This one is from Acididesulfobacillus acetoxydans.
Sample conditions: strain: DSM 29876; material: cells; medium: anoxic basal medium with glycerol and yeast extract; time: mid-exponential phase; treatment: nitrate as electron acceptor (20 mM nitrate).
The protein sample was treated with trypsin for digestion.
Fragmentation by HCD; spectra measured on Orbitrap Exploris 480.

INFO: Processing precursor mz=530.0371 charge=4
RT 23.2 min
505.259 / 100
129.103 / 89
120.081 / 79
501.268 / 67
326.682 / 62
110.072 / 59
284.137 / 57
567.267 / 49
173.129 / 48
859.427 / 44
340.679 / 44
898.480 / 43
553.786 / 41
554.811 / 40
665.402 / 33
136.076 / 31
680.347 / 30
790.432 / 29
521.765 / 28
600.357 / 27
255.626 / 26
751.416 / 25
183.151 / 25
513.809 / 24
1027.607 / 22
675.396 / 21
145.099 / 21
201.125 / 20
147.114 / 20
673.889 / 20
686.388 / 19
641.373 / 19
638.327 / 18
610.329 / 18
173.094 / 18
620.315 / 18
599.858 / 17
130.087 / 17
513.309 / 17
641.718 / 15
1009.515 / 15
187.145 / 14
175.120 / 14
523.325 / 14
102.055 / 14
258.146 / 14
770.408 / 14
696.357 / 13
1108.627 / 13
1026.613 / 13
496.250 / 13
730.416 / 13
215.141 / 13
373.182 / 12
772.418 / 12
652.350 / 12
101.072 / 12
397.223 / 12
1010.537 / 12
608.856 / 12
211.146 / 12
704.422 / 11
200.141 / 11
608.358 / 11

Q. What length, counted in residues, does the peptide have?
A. Length: 18 residues.

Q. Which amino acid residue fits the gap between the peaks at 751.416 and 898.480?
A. The gap comes to 147.064. The residue that fits is phenylalanine (F), residue mass 147.068.

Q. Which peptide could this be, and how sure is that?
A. RSEHGIITDPIFLHPEQK, 99%

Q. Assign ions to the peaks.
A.
m/z 147.114: y1
m/z 501.268: y4
m/z 638.327: y5
m/z 751.416: y6
m/z 898.480: y7
m/z 1108.627: y9
m/z 554.811: y9²⁺
m/z 373.182: b3
m/z 255.626: b4²⁺
m/z 567.267: b5
m/z 284.137: b5²⁺
m/z 680.347: b6
m/z 340.679: b6²⁺
m/z 397.223: b7²⁺
m/z 1009.515: b9
m/z 505.259: b9²⁺
m/z 553.786: b10²⁺
m/z 610.329: b11²⁺
m/z 129.103: y1-H2O
m/z 130.087: y1-NH3
m/z 258.146: y2-NH3
m/z 620.315: y5-H2O
m/z 496.250: b9-H2O²⁺
m/z 183.151: PI-CO internal
m/z 187.145: IT-CO internal
m/z 211.146: PI internal
m/z 215.141: IT internal
m/z 608.358: PIFLH internal
m/z 101.072: immonium Q
m/z 102.055: immonium E
m/z 110.072: immonium H
m/z 120.081: immonium F

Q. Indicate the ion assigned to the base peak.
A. Assignment for m/z 505.259: b9²⁺, i.e. the first 9 residues (RSEHGIITD), charge 2+.

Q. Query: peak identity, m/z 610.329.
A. That's b11²⁺ at m/z 610.329, in other words the first 11 residues (RSEHGIITDPI), charge 2+.

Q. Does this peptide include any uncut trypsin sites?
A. Missed cleavage count: 1; located after R1.

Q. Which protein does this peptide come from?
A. Inosine-5'-monophosphate dehydrogenase (guaB, A0A8S0VY11), residues 89 to 106.